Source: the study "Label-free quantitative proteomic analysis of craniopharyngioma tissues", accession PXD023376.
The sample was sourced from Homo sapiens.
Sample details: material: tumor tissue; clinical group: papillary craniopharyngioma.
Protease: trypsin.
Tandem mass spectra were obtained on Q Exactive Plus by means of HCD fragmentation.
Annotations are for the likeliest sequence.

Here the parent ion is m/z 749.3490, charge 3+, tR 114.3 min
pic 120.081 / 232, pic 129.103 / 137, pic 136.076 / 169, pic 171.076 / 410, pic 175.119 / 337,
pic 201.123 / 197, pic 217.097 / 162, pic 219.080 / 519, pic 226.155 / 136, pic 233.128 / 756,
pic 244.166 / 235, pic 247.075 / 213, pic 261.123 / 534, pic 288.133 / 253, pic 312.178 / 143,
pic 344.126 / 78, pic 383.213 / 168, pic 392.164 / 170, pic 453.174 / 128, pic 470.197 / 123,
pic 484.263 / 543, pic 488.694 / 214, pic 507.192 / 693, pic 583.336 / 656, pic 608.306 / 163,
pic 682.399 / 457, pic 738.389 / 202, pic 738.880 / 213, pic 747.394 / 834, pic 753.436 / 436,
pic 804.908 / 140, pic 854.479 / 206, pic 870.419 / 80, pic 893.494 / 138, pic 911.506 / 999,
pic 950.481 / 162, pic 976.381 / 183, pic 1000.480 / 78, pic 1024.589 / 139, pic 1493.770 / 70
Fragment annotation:
175.119	y1
312.178	y2
383.213	y3
484.263	y4
583.336	y5
682.399	y6
753.436	y7
854.479	y8
911.506	y9
1024.589	y10
1493.770	y15
747.394	y15++
804.908	y16++
870.419	y17++
1000.480	y19++
247.075	b2
344.126	b3
507.192	b4
893.494	y9-H2O
738.389	y15-H2O++
738.880	y15-NH3++
219.080	a2
201.123	internal VT
233.128	internal PY-CO
261.123	internal PY
392.164	internal MPY
470.197	internal PSGNN
136.076	Y immonium
Shortlist:
#1 DMPYMDPSGNNLGTAVVTAHR, very strong
Elemental formula: C94H148N28O32S2; Theoretical neutral mass: 2245.0256 Da; Mass error: -0.2 ppm; Intensity explained: 79%; Bonds covered: 15 of 20; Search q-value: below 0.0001; Organism: Homo sapiens; Observed mass: 2245.025 Da; Order taken from the database: D1-M2, P7-N11